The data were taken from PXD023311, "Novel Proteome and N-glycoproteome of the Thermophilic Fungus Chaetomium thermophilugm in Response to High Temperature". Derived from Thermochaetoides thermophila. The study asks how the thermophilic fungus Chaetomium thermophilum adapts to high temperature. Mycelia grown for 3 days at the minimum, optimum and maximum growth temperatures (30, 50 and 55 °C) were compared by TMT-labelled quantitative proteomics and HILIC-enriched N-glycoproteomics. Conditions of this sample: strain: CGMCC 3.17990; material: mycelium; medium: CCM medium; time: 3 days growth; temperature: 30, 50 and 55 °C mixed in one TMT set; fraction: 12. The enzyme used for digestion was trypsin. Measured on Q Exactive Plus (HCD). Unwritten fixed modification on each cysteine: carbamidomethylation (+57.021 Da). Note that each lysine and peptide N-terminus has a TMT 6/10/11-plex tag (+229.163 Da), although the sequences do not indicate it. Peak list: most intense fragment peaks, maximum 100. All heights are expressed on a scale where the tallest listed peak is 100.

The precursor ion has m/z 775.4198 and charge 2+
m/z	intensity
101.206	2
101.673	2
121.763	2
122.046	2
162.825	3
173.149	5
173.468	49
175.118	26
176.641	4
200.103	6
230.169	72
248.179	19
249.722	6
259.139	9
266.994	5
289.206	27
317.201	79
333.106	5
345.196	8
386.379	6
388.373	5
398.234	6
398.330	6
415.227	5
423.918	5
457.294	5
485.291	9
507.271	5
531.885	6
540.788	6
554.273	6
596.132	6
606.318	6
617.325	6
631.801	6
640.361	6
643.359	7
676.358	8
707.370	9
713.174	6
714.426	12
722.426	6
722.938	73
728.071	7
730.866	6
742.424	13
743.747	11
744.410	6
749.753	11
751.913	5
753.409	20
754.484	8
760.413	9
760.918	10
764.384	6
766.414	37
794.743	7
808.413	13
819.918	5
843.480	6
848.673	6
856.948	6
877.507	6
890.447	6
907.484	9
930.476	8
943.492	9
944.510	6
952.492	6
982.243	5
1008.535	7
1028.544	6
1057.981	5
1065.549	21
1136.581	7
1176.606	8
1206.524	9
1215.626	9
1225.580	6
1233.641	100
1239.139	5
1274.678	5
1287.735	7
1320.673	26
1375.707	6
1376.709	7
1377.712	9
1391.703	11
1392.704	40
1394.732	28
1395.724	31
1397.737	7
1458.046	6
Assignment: SPAGTVTTSSGVTR
Estimated probability: 99%
Modifications: only the fixed ones; Molecular formula: C61[13C]4H113N18[15N]O24; Monoisotopic mass: 1548.8310 Da; Intensity explained: 45%; Cleavages seen: 10 of 13; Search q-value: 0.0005; Source protein: Diadenosine and diphosphoinositol polyphosphate phosphohydrolase-like protein (CTHT_0005720, G0RY78); Position in protein: 2-15; Taxon: Chaetomium thermophilum; Precursor neutral mass: 1548.825 Da
Ion assignments: y1 +R (175.118), y6 (606.318), y7 +T (707.370), y8 +T (808.413), y9 +V (907.484), y10 +T (1008.535), y11 +G (1065.549), y12 +A (1136.581), y13 +P (1233.641), y13^2+ (617.325), b1 +S (317.201), b3 +PA (485.291), b5 +GT (643.359), b6 +V (742.424), b7 +T (843.480), b8 +T (944.510), b12 (1274.678), b13 +T (1375.707), y2-17 (259.139), y4-17 (415.227), y9-17 (890.447), y13-18 (1215.626), a1 (289.206), a3 (457.294), precursor-18^2+ (766.414), whole tag (230.169), b13 isotope (1376.709), b13 2nd isotope (1377.712)